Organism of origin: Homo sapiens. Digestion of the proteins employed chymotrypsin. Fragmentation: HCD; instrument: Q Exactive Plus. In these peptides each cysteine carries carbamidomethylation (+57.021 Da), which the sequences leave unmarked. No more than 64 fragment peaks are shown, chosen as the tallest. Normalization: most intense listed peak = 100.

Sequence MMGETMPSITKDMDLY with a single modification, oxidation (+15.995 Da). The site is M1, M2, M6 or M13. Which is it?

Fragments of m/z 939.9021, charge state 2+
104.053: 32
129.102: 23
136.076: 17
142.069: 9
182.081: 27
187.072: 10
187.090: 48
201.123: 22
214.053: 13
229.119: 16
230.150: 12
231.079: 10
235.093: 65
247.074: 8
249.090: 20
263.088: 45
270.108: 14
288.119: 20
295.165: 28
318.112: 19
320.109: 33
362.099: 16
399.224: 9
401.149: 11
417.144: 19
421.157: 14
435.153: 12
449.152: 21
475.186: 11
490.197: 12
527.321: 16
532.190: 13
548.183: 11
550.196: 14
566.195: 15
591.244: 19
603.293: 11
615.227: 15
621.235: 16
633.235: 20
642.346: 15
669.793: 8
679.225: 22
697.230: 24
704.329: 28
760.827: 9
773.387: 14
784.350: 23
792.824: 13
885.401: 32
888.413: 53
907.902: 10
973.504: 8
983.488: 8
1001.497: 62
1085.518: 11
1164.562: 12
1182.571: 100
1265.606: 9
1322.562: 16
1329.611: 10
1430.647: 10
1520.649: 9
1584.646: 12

There is a fit between b(2) at 263.088, b(3) at 320.109 and b(4) at 449.152 and M6, and none between b(2) at 263.088, b(3) at 320.109 and b(4) at 449.152 and M2. A modification at M6 accounts for b(2) at 263.088, b(3) at 320.109 and b(4) at 449.152, whereas one at M1 does not. Localization to M6 is in line with b(6) at 697.230, y(7) at 885.401 and y(10) at 1182.571; localization to M13 is not. The modified residue is M6: MMGETM(+15.99)PSITKDMDLY.

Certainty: secure
Identified fragments: y(1) = 182.081; y(2) = 295.165; y(6) = 784.350; y(7) = 885.401; y(9) = 1085.518; y(10) = 1182.571; y(11) = 1329.611; y(12) = 1430.647; b(2) = 263.088; b(3) = 320.109; b(4) = 449.152; b(5) = 550.196; b(6) = 697.230; b(12)++ = 669.793; b(14) = 1584.646; b(14)++ = 792.824; y(10)-H2O = 1164.562; y(11)-CH4SO = 1265.606; b(5)-H2O = 532.190; b(6)-CH4SO = 633.235; b(6)-H2O = 679.225; b(14)-CH4SO = 1520.649; a(2) = 235.093; a(4) = 421.157; precursor-CH4SO++ = 907.902; int. GE = 187.072; int. SI = 201.123; int. DL = 229.119; int. TK = 230.150; int. TM(+15.99)-H2O = 231.079; int. DM = 247.074; int. TM(+15.99) = 249.090; int. GET-H2O = 270.108; int. GET = 288.119; int. MGE = 318.112; int. DMD = 362.099; int. PSIT = 399.224; int. GETM(+15.99) = 435.153; int. ETM(+15.99)P = 475.186; int. KDMD = 490.197; int. PSITK = 527.321; int. PSITKD = 642.346; imm. M = 104.053; imm. Y = 136.076